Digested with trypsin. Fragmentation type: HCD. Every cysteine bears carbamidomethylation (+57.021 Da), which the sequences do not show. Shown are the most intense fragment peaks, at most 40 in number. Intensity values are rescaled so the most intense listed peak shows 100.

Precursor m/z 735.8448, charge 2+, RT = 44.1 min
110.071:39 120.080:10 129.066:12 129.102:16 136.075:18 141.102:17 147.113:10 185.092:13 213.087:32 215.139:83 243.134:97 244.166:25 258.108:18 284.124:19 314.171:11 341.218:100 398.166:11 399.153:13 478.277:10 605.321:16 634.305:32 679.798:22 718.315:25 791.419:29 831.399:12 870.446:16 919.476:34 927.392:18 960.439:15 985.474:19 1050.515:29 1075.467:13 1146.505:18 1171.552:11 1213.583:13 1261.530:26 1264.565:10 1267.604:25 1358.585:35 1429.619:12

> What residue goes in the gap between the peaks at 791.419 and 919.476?
The difference is 128.057, which corresponds to glutamine (Q), residue mass 128.059.

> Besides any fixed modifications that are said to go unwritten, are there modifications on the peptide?
The answer is no.

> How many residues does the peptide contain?
The peptide has 13 residues.

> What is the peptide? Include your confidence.
1. GAEYMQSVGNMRK, probability 0.99

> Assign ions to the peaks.
129.066 (b2), 129.102 (y1-H2O), 136.075 (Y immonium), 147.113 (y1), 258.108 (b3), 605.321 (y5), 791.419 (y7), 919.476 (y8), 1050.515 (y9), 1213.583 (y10)

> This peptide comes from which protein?
Serotransferrin (Tf, Q921I1, Mus musculus), residues 670 to 682.